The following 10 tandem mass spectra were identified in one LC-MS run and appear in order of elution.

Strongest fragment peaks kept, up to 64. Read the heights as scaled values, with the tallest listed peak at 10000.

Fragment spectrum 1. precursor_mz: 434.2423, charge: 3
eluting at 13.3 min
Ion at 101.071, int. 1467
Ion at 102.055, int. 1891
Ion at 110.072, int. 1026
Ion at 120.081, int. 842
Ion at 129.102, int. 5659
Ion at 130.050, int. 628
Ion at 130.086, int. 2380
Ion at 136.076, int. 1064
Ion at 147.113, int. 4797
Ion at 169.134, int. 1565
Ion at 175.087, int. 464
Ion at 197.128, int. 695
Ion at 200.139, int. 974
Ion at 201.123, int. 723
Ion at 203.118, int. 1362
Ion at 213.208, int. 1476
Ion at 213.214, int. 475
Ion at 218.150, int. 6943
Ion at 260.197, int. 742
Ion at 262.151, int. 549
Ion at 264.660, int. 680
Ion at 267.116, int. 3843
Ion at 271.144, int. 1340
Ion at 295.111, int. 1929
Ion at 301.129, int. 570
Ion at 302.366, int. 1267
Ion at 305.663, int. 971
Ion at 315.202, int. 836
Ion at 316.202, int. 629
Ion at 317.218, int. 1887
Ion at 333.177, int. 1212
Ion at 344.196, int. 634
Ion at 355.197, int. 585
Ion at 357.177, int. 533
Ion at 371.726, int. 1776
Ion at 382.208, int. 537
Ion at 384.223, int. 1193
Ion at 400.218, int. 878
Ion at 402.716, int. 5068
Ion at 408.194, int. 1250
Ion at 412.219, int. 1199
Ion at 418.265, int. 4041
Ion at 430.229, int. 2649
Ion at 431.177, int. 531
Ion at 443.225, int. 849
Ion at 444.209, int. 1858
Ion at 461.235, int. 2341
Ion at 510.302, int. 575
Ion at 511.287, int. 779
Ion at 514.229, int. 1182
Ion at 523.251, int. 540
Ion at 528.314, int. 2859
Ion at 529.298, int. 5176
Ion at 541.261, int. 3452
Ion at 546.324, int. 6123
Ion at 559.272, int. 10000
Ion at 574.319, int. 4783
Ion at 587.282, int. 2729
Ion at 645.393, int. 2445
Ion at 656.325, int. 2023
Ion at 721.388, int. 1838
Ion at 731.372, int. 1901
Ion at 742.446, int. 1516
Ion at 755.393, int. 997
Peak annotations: y1 +K = 147.113 | y2 +L = 260.197 | y3 +G = 317.218 | y4 +T = 418.265 | y5 +Q = 546.324 | y6 +V = 645.393 | y7 +P = 742.446 | y7(2+) = 371.726 | b3 +KSV = 315.202 | b4 +D = 430.229 | b5 +Q[+0.9840] = 559.272 | b6 +P = 656.325 | b7 +V = 755.393 | y1-18 = 129.102 | y1-17 = 130.086 | y4-17(2+) = 201.123 | y5-18 = 528.314 | y5-17 = 529.298 | y5-18(2+) = 264.660 | b4-18 = 412.219 | b5-18 = 541.261 | int(PV-28) = 169.134 | int(PV) = 197.128 | int(QTGL) = 400.218 | int(SVDQ[+0.9840]) = 431.177 | Imm-Q = 101.071
Proposed peptide: KSVDQ[+0.9840]PVQTGLK, probability 0.99
Molecular formula: C56H97N15O20
Calculated monoisotopic mass: 1299.7034 Da
Measured neutral mass: 1299.705 Da

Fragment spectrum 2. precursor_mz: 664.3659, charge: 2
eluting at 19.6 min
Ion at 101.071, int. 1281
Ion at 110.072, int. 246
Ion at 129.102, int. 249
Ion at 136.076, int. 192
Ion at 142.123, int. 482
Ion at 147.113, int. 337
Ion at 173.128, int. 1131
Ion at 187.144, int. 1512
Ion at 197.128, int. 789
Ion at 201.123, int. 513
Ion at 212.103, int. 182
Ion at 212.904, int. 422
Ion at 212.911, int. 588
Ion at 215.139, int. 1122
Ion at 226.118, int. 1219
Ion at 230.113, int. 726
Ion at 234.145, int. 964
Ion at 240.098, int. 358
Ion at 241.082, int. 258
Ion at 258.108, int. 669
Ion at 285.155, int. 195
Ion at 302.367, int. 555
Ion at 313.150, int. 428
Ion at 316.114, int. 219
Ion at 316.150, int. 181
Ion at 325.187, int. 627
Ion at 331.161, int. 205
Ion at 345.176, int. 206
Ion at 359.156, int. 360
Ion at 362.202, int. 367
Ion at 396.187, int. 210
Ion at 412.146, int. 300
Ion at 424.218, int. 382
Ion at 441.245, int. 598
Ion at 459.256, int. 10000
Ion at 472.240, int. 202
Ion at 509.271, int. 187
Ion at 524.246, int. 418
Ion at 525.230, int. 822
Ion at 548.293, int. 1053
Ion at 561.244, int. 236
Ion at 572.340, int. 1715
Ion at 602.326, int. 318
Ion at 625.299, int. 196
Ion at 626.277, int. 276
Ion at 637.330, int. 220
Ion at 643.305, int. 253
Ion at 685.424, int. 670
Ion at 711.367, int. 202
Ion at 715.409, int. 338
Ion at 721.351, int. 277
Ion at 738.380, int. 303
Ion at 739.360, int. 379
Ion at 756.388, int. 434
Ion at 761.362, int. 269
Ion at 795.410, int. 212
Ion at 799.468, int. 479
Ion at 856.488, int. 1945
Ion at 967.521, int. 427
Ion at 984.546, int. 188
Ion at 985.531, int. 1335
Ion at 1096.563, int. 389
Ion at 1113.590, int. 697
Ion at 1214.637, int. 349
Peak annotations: y1 +K = 147.113 | y2 +S = 234.145 | y3 +Q = 362.202 | y4 +P = 459.256 | y5 +L = 572.340 | y6 +L = 685.424 | y7 +N = 799.468 | y8 +G = 856.488 | y9 +Q[+0.9840] = 985.531 | y10 +Q = 1113.590 | y11 +T = 1214.637 | b2 +IT = 215.139 | b4 +QQ[+0.9840] = 472.240 | b6 +GN = 643.305 | b7 +L = 756.388 | y1-18 = 129.102 | y3-17 = 345.176 | y4-18 = 441.245 | y9-18 = 967.521 | y10-17 = 1096.563 | y10-18(2+) = 548.293 | b2-18 = 197.128 | b3-18 = 325.187 | b6-18 = 625.299 | b6-17 = 626.277 | b7-18 = 738.380 | b7-17 = 739.360 | a2 = 187.144 | int(TQ-18) = 212.103 | int(PQ) = 226.118 | int(TQ) = 230.113 | int(QQ[+0.9840]) = 258.108 | int(GNL) = 285.155 | int(PQS) = 313.150 | int(TQQ[+0.9840]) = 359.156 | Imm-Q = 101.071
Proposed peptide: ITQQ[+0.9840]GNLLPQSK, probability 0.99
Molecular formula: C57H98N16O20
Calculated monoisotopic mass: 1326.7143 Da
Measured neutral mass: 1326.717 Da

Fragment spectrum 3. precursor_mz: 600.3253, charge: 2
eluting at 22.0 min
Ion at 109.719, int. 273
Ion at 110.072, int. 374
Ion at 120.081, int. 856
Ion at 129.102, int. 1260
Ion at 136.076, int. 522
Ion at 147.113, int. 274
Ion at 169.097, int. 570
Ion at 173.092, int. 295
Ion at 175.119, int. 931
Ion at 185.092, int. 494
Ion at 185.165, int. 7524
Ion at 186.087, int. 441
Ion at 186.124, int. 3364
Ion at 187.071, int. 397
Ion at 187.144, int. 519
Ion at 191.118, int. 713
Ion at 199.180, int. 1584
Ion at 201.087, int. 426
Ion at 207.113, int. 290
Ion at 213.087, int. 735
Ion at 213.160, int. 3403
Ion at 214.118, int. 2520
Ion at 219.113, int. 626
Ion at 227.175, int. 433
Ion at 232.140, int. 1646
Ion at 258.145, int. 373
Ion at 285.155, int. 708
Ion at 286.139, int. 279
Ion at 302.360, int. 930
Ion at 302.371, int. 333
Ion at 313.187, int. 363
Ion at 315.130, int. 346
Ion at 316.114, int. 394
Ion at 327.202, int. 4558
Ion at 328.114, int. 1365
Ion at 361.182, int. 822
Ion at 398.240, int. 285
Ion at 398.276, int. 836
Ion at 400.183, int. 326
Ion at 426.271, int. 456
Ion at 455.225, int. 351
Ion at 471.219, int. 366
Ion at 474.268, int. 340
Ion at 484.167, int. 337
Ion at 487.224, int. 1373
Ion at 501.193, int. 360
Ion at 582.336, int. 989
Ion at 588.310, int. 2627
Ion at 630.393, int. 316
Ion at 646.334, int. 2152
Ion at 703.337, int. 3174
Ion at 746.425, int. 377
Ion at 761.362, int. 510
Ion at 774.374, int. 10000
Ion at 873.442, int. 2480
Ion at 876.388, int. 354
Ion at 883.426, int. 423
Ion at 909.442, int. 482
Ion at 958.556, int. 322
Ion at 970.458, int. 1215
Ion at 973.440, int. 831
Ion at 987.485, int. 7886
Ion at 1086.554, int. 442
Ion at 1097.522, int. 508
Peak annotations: y1 +R = 175.119 | y2 +G = 232.140 | y3 +E = 361.182 | y4 +I = 474.268 | y5 +N = 588.310 | y6 +N[+0.9840] = 703.337 | y7 +A = 774.374 | y8 +V = 873.442 | y9 +N = 987.485 | y10 +V = 1086.554 | b2 +LV = 213.160 | b3 +N = 327.202 | b4 +V = 426.271 | y9-17 = 970.458 | a2 = 185.165 | a4 = 398.276 | int(VN-28) = 186.124 | int(AN[+0.9840]) = 187.071 | int(VN) = 214.118 | int(NVA) = 285.155 | int(VAN[+0.9840]) = 286.139 | int(VNV) = 313.187 | int(NVAN[+0.9840]) = 400.183
Proposed peptide: LVNVAN[+0.9840]NIEGR, probability 0.98
Molecular formula: C50H86N16O18
Calculated monoisotopic mass: 1198.6306 Da
Measured neutral mass: 1198.636 Da

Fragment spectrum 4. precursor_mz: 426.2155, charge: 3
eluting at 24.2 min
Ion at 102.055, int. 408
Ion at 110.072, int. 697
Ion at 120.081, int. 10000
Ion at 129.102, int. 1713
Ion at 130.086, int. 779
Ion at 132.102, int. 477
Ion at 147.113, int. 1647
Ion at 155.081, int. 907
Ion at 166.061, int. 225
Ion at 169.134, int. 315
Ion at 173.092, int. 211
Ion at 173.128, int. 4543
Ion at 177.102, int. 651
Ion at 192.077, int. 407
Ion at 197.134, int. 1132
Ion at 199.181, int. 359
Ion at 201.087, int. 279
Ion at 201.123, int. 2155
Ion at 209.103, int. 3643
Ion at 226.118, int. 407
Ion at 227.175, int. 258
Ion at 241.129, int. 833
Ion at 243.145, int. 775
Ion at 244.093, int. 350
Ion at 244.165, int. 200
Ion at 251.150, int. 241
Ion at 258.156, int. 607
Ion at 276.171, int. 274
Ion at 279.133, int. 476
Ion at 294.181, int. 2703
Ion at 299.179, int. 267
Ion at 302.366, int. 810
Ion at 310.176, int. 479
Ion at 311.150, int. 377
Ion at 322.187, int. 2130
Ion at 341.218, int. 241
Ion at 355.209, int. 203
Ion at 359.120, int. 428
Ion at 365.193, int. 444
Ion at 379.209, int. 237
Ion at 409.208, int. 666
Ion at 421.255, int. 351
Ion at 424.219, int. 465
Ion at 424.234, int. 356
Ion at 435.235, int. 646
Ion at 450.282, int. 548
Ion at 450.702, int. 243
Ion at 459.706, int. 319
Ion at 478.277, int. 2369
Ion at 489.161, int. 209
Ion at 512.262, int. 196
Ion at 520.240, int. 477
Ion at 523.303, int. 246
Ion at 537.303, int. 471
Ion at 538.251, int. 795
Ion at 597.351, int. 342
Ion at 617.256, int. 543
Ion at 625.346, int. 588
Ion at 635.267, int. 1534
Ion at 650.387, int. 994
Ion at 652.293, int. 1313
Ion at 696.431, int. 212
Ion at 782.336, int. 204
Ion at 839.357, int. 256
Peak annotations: y1 +K = 147.113 | y2 +F = 294.181 | y3 +D = 409.208 | y4 +E = 538.251 | y5 +N = 652.293 | b2 +AH = 209.103 | b3 +I = 322.187 | b4 +V = 421.255 | b5 +G = 478.277 | b6 +F = 625.346 | y1-18 = 129.102 | y1-17 = 130.086 | y2-18 = 276.171 | y4-18 = 520.240 | y5-17 = 635.267 | y6-17 = 782.336 | y7-17 = 839.357 | a5 = 450.282 | a6 = 597.351 | int(NE) = 244.093 | int(HI) = 251.150 | int(NED) = 359.120 | Imm-E = 102.055 | Imm-H = 110.072 | Imm-F = 120.081
Proposed peptide: AHIVGFNEDFK, probability 0.99
Molecular formula: C59H85N15O17
Calculated monoisotopic mass: 1275.6248 Da
Measured neutral mass: 1275.625 Da

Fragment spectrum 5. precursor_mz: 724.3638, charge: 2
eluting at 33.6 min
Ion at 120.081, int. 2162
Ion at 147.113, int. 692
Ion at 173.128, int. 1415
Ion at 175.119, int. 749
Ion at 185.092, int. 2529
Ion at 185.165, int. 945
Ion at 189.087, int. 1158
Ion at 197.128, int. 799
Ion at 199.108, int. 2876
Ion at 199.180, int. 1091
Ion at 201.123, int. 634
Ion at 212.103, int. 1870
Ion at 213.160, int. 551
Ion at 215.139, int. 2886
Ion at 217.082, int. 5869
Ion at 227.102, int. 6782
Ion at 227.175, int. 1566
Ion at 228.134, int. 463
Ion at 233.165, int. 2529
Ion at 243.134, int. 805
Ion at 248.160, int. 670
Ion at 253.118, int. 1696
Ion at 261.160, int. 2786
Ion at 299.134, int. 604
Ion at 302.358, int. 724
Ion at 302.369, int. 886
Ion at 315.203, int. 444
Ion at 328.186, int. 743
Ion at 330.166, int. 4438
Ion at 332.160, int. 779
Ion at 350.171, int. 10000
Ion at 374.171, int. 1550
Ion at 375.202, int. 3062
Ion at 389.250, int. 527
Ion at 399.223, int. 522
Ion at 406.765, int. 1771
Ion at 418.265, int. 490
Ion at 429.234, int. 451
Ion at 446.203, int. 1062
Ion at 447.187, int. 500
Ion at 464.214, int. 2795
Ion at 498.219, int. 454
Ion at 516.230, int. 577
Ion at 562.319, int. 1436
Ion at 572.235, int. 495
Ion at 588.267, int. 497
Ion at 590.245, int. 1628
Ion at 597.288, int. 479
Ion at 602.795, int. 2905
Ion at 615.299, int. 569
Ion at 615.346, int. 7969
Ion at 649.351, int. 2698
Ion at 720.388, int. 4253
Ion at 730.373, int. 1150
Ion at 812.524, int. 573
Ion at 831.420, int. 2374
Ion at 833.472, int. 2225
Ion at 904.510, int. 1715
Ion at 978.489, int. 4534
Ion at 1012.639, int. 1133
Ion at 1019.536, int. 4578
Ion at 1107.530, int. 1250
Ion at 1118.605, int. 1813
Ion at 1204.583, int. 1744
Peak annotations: y1 +R = 175.119 | y3 +TL = 389.250 | y5 +PE = 615.346 | y6 +D = 730.373 | y7 +T = 831.420 | y8 +F = 978.489 | y9 +E = 1107.530 | y10 +P = 1204.583 | y10(2+) = 602.795 | b2 +EL = 243.134 | a2 = 215.139 | int(PEF) = 374.171 | int(PEFTD) = 590.245 | Imm-F = 120.081
Proposed peptide: ELPEFTDPETLR isolated at M+1, probability 0.99
Molecular formula: C64H99N15O23
Calculated monoisotopic mass: 1445.7038 Da
Measured neutral mass: 1446.713 Da (M+1 peak)

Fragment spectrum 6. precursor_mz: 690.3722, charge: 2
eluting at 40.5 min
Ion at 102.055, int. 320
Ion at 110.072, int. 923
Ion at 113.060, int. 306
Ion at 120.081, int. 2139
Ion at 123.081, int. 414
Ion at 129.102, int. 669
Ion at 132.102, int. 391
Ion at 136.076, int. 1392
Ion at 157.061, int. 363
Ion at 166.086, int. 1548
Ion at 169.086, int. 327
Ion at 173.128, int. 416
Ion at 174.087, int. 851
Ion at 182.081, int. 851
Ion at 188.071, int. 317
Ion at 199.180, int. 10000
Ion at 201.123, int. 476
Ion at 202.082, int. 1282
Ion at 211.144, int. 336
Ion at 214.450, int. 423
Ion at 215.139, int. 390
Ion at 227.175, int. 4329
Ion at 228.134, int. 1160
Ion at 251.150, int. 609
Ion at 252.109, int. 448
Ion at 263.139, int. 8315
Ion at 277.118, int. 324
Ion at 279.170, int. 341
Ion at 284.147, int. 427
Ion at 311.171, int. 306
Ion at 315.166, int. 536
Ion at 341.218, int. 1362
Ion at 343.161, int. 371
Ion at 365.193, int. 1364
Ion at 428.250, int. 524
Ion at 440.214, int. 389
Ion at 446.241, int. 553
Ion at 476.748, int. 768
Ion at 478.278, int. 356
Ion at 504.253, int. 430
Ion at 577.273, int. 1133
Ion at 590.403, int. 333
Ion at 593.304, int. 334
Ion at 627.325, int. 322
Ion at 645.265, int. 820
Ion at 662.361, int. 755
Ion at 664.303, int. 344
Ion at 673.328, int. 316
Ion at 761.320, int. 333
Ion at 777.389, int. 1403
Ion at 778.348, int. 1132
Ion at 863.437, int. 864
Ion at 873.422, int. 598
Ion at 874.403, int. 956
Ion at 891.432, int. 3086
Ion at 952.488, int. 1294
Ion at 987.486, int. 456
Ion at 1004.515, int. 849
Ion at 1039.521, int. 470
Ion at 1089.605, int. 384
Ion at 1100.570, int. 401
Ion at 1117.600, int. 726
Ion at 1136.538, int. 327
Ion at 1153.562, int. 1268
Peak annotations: y1 +F = 166.086 | y2 +P = 263.139 | y5 +NHL = 627.325 | y8 +PDI = 952.488 | y8(2+) = 476.748 | y9 +S = 1039.521 | y10 +N = 1153.562 | b2 +LI = 227.175 | b3 +N = 341.218 | b4 +S = 428.250 | b9 = 1004.515 | b10 +L = 1117.600 | y10-17 = 1136.538 | b9-17 = 987.486 | b10-17 = 1100.570 | a2 = 199.180 | a10 = 1089.605 | int(NS-28) = 174.087 | int(NS) = 202.082 | int(LP) = 211.144 | int(IN) = 228.134 | int(HL) = 251.150 | int(NH) = 252.109 | int(INS) = 315.166 | int(DIN) = 343.161 | int(INH) = 365.193 | int(PDIN) = 440.214 | int(INHL) = 478.278 | int(PDINH) = 577.273 | Imm-H = 110.072 | Imm-F = 120.081
Proposed peptide: LINSPDINHLPF, probability 0.99
Molecular formula: C64H98N16O18
Calculated monoisotopic mass: 1378.7245 Da
Measured neutral mass: 1378.730 Da

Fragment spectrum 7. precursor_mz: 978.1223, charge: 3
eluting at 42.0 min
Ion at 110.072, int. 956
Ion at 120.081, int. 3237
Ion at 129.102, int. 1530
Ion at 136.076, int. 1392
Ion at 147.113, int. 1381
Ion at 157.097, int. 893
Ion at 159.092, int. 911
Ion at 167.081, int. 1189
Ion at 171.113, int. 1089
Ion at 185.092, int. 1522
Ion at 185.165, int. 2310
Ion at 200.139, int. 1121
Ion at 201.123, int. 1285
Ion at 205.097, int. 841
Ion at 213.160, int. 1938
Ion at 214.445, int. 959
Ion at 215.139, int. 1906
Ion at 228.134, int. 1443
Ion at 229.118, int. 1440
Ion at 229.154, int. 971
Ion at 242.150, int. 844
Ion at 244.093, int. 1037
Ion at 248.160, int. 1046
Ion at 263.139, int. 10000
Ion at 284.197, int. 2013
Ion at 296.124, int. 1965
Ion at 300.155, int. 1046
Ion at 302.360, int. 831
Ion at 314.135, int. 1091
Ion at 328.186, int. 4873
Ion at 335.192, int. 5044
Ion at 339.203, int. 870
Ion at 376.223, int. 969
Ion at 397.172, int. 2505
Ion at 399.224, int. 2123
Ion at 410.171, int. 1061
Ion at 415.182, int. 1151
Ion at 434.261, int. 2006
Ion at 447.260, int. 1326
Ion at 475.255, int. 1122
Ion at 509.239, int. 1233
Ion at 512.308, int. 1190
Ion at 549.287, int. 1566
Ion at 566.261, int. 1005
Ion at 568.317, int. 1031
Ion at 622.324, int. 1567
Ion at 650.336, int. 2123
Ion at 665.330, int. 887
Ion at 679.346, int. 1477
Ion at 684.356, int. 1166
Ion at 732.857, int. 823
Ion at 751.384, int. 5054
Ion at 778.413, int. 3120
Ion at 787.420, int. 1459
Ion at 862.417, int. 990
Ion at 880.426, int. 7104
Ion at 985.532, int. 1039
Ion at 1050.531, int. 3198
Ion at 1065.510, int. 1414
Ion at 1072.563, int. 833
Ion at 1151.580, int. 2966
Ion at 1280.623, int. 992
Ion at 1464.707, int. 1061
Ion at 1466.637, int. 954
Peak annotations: y1 +K = 147.113 | y2 +T = 248.160 | y3 +S = 335.192 | y4 +V = 434.261 | y5 +D = 549.287 | y6 +T = 650.336 | y7 +T = 751.384 | y8 +E = 880.426 | y10 +AV = 1050.531 | y11 +T = 1151.580 | y12 +E = 1280.623 | y14 +PS = 1464.707 | y14(2+) = 732.857 | b2 +VL = 213.160 | b3 +D = 328.186 | b4 +F = 475.255 | b5 +F = 622.324 | b6 +G = 679.346 | b7 +V = 778.413 | b13 = 1466.637 | y1-18 = 129.102 | y8-18 = 862.417 | a2 = 185.165 | a4 = 447.260 | int(GV) = 157.097 | int(PS-18) = 167.081 | int(AV) = 171.113 | int(PS) = 185.092 | int(LD-28) = 201.123 | int(FG) = 205.097 | int(LD) = 229.118 | int(DQ) = 244.093 | int(PSE-18) = 296.124 | int(AVE) = 300.155 | int(PSE) = 314.135 | int(DFF) = 410.171 | int(PSET) = 415.182 | Imm-F = 120.081
Proposed peptide: VLDFFGVDQSEDNPSETAVETTDVSTK isolated at M+2, probability 0.99
Molecular formula: C125H192N30O51
Calculated monoisotopic mass: 2929.3353 Da
Measured neutral mass: 2931.345 Da (M+2 peak)

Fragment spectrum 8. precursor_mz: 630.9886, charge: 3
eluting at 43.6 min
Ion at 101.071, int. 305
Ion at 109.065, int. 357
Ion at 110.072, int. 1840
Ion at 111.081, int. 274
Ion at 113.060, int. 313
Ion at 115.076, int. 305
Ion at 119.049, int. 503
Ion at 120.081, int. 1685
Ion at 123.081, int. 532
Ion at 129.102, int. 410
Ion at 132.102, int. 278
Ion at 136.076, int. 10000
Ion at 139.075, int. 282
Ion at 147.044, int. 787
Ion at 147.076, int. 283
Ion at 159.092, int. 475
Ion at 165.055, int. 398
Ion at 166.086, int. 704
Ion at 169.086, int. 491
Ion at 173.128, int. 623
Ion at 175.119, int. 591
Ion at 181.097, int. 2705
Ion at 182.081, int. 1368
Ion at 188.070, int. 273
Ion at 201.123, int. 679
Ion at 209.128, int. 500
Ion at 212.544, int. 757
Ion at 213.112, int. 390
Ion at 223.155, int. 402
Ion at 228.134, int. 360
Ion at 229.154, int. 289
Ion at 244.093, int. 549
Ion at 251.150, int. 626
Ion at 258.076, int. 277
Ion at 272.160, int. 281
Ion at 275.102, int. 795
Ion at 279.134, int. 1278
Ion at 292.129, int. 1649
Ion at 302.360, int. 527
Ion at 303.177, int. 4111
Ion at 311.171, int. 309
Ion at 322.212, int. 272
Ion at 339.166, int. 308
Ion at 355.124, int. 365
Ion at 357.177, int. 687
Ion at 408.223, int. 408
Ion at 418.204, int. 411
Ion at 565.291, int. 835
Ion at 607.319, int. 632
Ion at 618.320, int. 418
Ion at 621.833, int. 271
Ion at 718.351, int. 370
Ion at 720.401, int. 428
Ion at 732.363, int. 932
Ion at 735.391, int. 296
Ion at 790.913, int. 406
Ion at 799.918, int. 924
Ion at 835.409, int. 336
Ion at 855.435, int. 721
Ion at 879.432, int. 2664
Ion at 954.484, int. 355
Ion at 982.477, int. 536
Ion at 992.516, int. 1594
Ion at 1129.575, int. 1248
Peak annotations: y1 +R = 175.119 | y2 +Q = 303.177 | y3 +D = 418.204 | y5 +SL = 618.320 | y6 +N = 732.363 | y7 +F = 879.432 | y8 +I = 992.516 | y9 +H = 1129.575 | y9(2+) = 565.291 | y10(2+) +L = 621.833 | y12(2+) +NL = 735.391 | y13(2+) +E = 799.918 | b2 +YQ = 292.129 | y13-18(2+) = 790.913 | y14-17(2+) = 855.435 | b2-17 = 275.102 | int(SL-28) = 173.128 | int(SL) = 201.123 | int(LH-28) = 223.155 | int(NL) = 228.134 | int(EN) = 244.093 | int(LH) = 251.150 | int(ENL-18) = 339.166 | int(ENL) = 357.177 | Imm-Q = 101.071 | Imm-H = 110.072 | Imm-F = 120.081 | Imm-Y = 136.076
Proposed peptide: YQENLLHIFNSLDQR isolated at M+1, probability 0.99
Molecular formula: C84H128N24O26
Calculated monoisotopic mass: 1888.9432 Da
Measured neutral mass: 1889.944 Da (M+1 peak)

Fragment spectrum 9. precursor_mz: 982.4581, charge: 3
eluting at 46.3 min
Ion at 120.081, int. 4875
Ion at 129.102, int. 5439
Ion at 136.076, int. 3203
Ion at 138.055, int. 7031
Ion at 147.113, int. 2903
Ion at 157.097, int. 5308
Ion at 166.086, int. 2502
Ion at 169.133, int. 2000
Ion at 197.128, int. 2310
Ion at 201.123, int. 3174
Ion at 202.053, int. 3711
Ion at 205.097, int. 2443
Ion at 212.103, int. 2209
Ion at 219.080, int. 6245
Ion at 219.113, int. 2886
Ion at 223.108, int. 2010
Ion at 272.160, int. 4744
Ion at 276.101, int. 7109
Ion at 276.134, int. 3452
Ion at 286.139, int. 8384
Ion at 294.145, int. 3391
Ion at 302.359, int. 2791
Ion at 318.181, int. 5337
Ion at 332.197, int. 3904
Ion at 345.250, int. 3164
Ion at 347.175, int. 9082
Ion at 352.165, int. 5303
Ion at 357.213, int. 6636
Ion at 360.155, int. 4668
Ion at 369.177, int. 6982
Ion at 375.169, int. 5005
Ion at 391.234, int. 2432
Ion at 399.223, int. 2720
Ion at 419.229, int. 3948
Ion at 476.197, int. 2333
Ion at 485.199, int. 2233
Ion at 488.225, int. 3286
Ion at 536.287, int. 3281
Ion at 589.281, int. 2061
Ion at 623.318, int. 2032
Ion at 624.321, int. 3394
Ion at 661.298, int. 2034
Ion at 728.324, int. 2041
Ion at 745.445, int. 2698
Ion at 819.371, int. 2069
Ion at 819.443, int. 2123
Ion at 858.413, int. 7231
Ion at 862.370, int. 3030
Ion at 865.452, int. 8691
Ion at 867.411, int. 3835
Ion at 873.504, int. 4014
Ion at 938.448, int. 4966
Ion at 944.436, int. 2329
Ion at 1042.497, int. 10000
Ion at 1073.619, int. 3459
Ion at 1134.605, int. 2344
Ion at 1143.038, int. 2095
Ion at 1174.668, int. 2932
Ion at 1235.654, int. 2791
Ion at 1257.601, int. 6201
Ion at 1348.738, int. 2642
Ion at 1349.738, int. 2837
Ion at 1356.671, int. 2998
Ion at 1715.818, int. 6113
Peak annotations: y1 +F = 166.086 | y2 +Q = 294.145 | y4 +GH = 488.225 | y7 +HEI = 867.411 | y8 +A = 938.448 | y11 +GYV = 1257.601 | y12 +V = 1356.671 | y15 +PFD = 1715.818 | y15(2+) = 858.413 | y17(2+) +GD = 944.436 | y19(2+) +PV = 1042.497 | y21(2+) +SN = 1143.038 | b2 +AM[+15.9949] = 219.080 | b3 +G = 276.101 | b4 +V = 375.169 | b7 +TGQ = 661.298 | b9 +SN = 862.370 | y2-18 = 276.134 | b3-64 = 212.103 | a4 = 347.175 | int(DPF) = 360.155 | int(PVGD) = 369.177 | int(VGYV) = 419.229 | Imm-F = 120.081 | Imm-Y = 136.076
Proposed peptide: AM[+15.9949]GVTGQSNPVGDPFDVGYVAHEIGHQF, probability 0.99
Molecular formula: C130H189N35O42S
Calculated monoisotopic mass: 2944.3450 Da
Measured neutral mass: 2944.352 Da

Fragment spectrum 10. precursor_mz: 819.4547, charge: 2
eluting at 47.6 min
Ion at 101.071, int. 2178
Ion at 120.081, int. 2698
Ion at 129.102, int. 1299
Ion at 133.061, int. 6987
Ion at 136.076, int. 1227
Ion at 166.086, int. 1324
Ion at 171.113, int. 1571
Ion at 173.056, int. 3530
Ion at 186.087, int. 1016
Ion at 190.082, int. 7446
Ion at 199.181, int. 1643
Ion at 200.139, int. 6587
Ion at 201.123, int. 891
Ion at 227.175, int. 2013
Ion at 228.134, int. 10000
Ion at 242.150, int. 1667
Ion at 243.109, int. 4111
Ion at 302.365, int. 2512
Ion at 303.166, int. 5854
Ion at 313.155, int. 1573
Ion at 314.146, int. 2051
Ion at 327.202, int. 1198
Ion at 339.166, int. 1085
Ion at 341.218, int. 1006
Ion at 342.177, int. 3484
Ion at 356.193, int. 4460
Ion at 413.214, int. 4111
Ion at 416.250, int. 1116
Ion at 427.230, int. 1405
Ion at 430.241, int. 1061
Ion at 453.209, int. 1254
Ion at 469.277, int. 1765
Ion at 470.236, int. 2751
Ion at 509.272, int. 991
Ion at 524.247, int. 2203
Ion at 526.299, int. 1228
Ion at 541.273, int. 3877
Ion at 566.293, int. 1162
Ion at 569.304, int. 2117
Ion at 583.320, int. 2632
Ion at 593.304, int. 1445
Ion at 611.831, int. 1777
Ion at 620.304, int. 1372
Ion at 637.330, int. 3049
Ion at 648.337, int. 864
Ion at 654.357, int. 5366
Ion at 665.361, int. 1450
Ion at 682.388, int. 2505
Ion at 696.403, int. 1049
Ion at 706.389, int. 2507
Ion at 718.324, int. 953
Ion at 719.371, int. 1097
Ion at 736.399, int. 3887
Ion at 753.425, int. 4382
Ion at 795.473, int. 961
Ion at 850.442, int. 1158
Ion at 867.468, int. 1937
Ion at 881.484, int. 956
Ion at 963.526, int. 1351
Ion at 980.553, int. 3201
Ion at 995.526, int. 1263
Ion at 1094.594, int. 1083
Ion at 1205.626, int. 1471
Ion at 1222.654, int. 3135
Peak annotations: y1 +N = 133.061 | y2 +G = 190.082 | y3 +I = 303.166 | y4 +I = 416.250 | b2 +NL = 228.134 | b3 +N = 342.177 | b4 +A = 413.214 | b5 +Q = 541.273 | b6 +I = 654.357 | b7 +V = 753.425 | b8 +N = 867.468 | b9 +L = 980.553 | b10 +N = 1094.594 | b11 +Q = 1222.654 | y2-17 = 173.056 | b5-17 = 524.247 | b6-17 = 637.330 | b7-17 = 736.399 | b8-17 = 850.442 | b9-17 = 963.526 | b11-17 = 1205.626 | a2 = 200.139 | int(IG) = 171.113 | int(NA) = 186.087 | int(II-28) = 199.181 | int(II) = 227.175 | int(QI) = 242.150 | int(NQ) = 243.109 | int(NAQ) = 314.146 | int(IVN) = 327.202 | int(QIV) = 341.218 | int(LNQ) = 356.193 | int(LNAQ) = 427.230 | int(LNQI) = 469.277 | int(NLNQ) = 470.236 | Imm-Q = 101.071
Proposed peptide: NLNAQIVNLNQIIGN, probability 0.99
Molecular formula: C70H120N22O23
Calculated monoisotopic mass: 1636.8897 Da
Measured neutral mass: 1636.895 Da

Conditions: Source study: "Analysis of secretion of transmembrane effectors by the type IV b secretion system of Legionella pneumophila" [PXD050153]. The specimen is from Legionella pneumophila. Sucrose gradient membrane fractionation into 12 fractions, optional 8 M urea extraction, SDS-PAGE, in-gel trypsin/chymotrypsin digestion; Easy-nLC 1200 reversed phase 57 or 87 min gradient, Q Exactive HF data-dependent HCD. The peptides result from digestion with trypsin. Method used for fragmentation: HCD.